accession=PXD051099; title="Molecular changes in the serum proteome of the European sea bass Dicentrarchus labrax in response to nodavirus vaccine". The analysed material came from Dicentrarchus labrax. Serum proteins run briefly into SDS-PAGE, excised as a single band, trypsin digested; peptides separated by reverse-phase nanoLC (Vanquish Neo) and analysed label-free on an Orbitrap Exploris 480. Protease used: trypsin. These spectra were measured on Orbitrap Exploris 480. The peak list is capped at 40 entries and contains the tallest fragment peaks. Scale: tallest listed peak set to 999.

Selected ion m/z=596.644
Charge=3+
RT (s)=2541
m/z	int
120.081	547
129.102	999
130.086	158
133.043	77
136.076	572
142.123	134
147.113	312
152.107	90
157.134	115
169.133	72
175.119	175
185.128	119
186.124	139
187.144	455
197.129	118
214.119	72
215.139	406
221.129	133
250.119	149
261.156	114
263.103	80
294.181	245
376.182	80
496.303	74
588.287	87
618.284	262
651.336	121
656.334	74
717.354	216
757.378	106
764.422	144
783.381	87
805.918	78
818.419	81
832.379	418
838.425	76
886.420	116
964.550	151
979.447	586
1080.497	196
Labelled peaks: y1-H2O = 129.102, Imm-Y = 136.076, Imm-F = 120.081, y1 = 147.113, y2 = 294.181, y1-NH3 = 130.086, y6 = 764.422, y5 = 651.336, b2 = 185.128, a2 = 157.134, y11-NH3(2+) = 656.334
Interpretation: IAM(+15.99)KYDASKIEVEFK
Est. probability: 0.90
Modifications: oxidation on M3
Matched intensity: 41%
Backbone bonds with an ion: 5 of 14
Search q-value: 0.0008
Protein match: Vitellogenin domain-containing protein (apobb.1, A0A8C4GX89)
Measured neutral mass: 1786.910 Da
Order taken from the database: I1-A2, M3-K9, E11-E13
Likely interfering peptide: LTFDVNQDNK, charge 2, m/z 597.29; its peaks: b2 = 215.139, y2 = 261.156, y3 = 376.182, y5 = 618.284, y6 = 717.354, y7 = 832.379, y8 = 979.447, y9 = 1080.497